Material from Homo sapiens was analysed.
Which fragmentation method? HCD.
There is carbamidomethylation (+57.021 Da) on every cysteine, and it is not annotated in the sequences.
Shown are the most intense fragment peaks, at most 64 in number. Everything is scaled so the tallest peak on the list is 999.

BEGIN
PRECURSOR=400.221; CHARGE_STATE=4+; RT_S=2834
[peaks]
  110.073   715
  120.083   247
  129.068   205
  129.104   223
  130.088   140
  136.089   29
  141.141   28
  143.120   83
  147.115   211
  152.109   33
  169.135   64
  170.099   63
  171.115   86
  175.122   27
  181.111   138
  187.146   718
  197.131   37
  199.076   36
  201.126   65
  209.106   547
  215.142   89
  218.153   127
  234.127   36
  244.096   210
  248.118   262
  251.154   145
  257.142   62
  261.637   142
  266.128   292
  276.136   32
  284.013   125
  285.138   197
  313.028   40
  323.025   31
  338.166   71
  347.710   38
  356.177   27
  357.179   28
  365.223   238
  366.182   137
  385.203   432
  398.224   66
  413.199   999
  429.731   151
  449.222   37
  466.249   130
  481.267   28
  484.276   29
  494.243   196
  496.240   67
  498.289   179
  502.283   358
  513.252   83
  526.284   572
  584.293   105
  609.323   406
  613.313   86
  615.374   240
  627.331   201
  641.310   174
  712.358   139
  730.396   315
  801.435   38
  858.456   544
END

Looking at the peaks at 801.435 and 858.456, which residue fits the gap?
The peaks are 57.021 apart, matching glycine (G) with residue mass 57.021.

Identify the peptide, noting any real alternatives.
HAGFLTIGADLHFAK (prob. 0.99)

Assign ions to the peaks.
110.073 is Imm-H, 120.083 is Imm-F, 129.068 is int AG, 129.104 is y_1-H2O+, 130.088 is y_1-NH3+, 143.120 is int IG-CO, 147.115 is y_1+, 171.115 is int IG, 181.111 is a_2+, 187.146 is int LT-CO, 197.131 is int LT-H2O, 201.126 is y_2-NH3+, 209.106 is b_2+, 215.142 is int LT, 218.153 is y_2+, 244.096 is int GAD, 248.118 is b_3-H2O+, 251.154 is int LH, 257.142 is int HF-CO, 266.128 is b_3+, 276.136 is int AGF, 285.138 is int HF, 356.177 is int HFA, 357.179 is int IGAD, 365.223 is y_3+, 366.182 is int DLH, 385.203 is a_4+, 398.224 is int LHF, 413.199 is b_4+, 429.731 is y_8++, 484.276 is y_4-H2O+, 498.289 is a_5+, 502.283 is y_4+, 513.252 is int DLHF, 526.284 is b_5+, 609.323 is b_6-H2O+, 615.374 is y_5+, 627.331 is b_6+, 730.396 is y_6+, 801.435 is y_7+, 858.456 is y_8+

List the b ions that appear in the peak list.
b2, b3, b4, b5 and b6.

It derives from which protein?
Phospholipid transfer protein (PLTP, P55058), residues 452 to 466.

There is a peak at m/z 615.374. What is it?
The signal at m/z 615.374 is annotated y_5+: the last 5 residues (LHFAK), charge 1+.